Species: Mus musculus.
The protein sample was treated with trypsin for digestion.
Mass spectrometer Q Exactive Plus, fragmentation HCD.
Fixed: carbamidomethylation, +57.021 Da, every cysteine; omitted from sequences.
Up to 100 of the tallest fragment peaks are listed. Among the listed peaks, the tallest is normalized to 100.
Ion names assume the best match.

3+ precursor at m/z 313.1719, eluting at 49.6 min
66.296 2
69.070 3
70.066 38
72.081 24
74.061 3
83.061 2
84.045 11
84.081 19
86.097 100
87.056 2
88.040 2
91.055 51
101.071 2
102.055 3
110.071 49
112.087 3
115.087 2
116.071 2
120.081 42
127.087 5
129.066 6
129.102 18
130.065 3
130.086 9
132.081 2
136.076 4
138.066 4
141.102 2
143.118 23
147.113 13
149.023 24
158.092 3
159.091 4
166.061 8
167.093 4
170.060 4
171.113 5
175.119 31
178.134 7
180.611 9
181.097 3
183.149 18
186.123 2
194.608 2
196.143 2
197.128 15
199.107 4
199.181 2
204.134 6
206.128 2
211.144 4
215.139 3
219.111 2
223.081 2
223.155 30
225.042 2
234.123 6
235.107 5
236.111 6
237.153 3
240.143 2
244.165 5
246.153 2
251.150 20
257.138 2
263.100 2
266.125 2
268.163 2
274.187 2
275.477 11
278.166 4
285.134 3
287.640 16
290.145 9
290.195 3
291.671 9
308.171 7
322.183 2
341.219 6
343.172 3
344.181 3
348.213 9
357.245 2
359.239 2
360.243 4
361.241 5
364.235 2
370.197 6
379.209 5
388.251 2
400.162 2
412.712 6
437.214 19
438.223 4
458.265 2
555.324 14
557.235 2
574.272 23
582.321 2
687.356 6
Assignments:
175.119	y_1
290.145	y_2
437.214	y_3
219.111	y_3^2
574.272	y_4
287.640	y_4^2
687.356	y_5
344.181	y_5^2
412.712	y_6^2
275.477	y_6^3
251.150	b_2
364.235	b_3
158.092	y_1-NH3
223.155	a_2
235.107	int(FD-CO)
257.138	int(HF-CO)
263.100	int(FD)
285.134	int(HF)
400.162	int(HFD)
86.097	immonium L/I
88.040	immonium D
110.071	immonium H
112.087	immonium R-NH3
120.081	immonium F
Likeliest peptide: LHIHFDR
Assignment confidence: 0.99
Could also be: -
Modified residues: none
Calculated monoisotopic mass: 936.4930 Da
Mass error: +0.9 ppm
Bonds covered: 6 of 6
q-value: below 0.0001
Protein: 1-acyl-sn-glycerol-3-phosphate acyltransferase epsilon (Agpat5, Q9D1E8)
Organism: Mus musculus
Precursor neutral mass: 936.494 Da